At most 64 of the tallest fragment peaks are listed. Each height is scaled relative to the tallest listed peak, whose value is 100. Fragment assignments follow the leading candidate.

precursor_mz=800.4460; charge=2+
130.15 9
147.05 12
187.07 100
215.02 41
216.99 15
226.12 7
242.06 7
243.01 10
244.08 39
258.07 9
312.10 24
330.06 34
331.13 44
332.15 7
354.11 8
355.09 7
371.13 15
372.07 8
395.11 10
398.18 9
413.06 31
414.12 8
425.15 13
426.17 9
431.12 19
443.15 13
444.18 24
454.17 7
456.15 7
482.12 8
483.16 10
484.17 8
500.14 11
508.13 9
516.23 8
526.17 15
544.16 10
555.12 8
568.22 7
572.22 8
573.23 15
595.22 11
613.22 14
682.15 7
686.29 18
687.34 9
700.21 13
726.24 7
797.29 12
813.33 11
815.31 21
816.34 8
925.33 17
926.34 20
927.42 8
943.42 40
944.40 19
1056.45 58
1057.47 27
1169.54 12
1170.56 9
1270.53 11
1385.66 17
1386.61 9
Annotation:
  187.07 a2
  1056.45 y9
  331.13 y3
  215.02 b2
  943.42 y8
  244.08 y2
  330.06 b3
  413.06 b4-H2O
  1057.47 y9 M+1
  444.18 y4
  312.10 b3-H2O
  815.31 y7
  926.34 y8-NH3
  431.12 b4
  944.40 y8 M+1
  686.29 y6
  1385.66 y12
  526.17 b5-H2O
  573.23 y5
  1169.54 y10
  147.05 y1
  1270.53 y11
  544.16 b5
  1170.56 y10 M+1
  1386.61 y12 M+1
  687.34 y6 M+1
  414.12 b4-H2O M+1
  516.23 a5
  927.42 y8-NH3 M+1
  555.12 y5-H2O
  816.34 y7 M+1
  226.12 y2-H2O
Sequences that fit:
1) TLDTLLQELELSPK (99%)
Modified residues: none | Calculated monoisotopic mass: 1598.8767 Da | Mass error: +0.5 ppm | Backbone bonds with an ion: 12 of 13 | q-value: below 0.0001 | Organism: Trichodesmium erythraeum | Residues whose order the peaks leave open: T1-L2

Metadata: The sample was taken from Trichodesmium erythraeum IMS101. Recorded for this sample: strain: IMS101. Proteins were digested with trypsin. MS/MS acquired on Orbitrap Fusion. Fragments were measured at unit resolution, so match them within 0.5 m/z.